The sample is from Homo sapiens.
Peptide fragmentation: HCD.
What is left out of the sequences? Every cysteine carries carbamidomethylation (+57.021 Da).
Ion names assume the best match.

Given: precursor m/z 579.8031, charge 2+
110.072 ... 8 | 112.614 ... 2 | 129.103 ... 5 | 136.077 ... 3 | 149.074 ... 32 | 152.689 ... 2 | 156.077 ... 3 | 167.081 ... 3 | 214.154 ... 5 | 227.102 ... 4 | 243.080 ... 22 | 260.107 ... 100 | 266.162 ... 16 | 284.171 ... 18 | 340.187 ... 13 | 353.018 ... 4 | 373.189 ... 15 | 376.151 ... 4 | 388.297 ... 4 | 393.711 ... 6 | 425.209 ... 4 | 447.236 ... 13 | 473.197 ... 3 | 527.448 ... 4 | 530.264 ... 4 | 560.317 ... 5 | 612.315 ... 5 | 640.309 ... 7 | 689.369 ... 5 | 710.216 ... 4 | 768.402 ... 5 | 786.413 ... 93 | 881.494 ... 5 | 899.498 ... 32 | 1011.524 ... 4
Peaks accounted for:
- 260.107: b(2)
- 786.413: y(6)
- 899.498: y(7)
- 243.080: b(2)-NH3
- 284.171: y(2)
- 266.162: y(2)-H2O
- 373.189: b(3)
- 447.236: y(3)
- 340.187: int(LPE)
- 110.072: immonium H
- 640.309: int(PELYH)
- 393.711: y(6)++
- 129.103: y(1)-H2O
- 881.494: y(7)-H2O
- 768.402: y(6)-H2O
- 689.369: y(5)
- 560.317: y(4)
- 227.102: int(PE)
- 136.077: immonium Y
Call: MQLPELYHK
Conf.: confident
Chemical formula: C53H83N13O14S
Bond coverage: 6 of 8
Organism: Homo sapiens
Stretches of unproven order: M1-Q2, H8-K9